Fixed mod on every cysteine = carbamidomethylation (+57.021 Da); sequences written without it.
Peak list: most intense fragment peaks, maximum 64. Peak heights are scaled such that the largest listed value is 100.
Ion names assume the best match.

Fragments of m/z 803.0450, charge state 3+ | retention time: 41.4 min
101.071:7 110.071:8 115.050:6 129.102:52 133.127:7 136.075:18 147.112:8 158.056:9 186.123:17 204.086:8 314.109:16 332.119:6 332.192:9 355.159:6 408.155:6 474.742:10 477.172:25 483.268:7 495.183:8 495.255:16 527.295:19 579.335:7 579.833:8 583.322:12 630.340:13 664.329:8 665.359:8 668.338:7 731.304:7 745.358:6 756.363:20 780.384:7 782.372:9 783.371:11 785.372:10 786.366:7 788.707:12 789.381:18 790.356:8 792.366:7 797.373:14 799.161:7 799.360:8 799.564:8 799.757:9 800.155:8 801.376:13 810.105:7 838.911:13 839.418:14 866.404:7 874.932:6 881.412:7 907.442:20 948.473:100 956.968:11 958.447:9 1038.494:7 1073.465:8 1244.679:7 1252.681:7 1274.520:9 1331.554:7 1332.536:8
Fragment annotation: 147.11 [y1], 332.19 [y3], 495.26 [y4], 665.36 [y6], 780.38 [y7], 948.47 [y9], 474.74 [y9^2], 838.91 [y17^2], 907.44 [y18^2], 956.97 [y19^2], 158.06 [b1], 332.12 [b3], 495.18 [b4], 731.30 [b6], 958.45 [b9], 1073.47 [b10], 1274.52 [b12], 1331.55 [b13], 129.10 [y1-H2O], 314.11 [b3-H2O], 477.17 [b4-H2O], 797.37 [prec-NH3^3], 115.05 [int. GG], 186.12 [int. GK], 355.16 [int. PADA], 101.07 [Imm-Q], 110.07 [Imm-H], 136.08 [Imm-Y], 839.42 [y17^2 isotope]
Candidates: {"[+43.0058]-NSSYVHGGLDSNGKPADAVYGQK": "near certain, 99%"}
Mods: carbamylation on the N-terminus
Formula: C102H155N31O37
Calculated mass: 2406.1200 Da
Mass error: -2.8 ppm
Bonds covered: 15 of 22
Protein: Ras GTPase-activating protein-binding protein 1 (G3BP1, Q13283)
Protein positions: 37-59
Organism: Homo sapiens
Residues the ladder does not order: G7-L9, S11-N12, P15-A16, A18-V19, G21-Q22

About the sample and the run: Sample: Homo sapiens. Sample conditions: extract: whole proteome; method: triplex SILAC (light/medium/heavy), basic reversed-phase fractionation, Q Exactive; silac mix: light lenalidomide 1 uM, medium lenalidomide 10 uM, heavy DMSO; fraction: 20. The peptides result from digestion with trypsin. Fragmentation was carried out by HCD.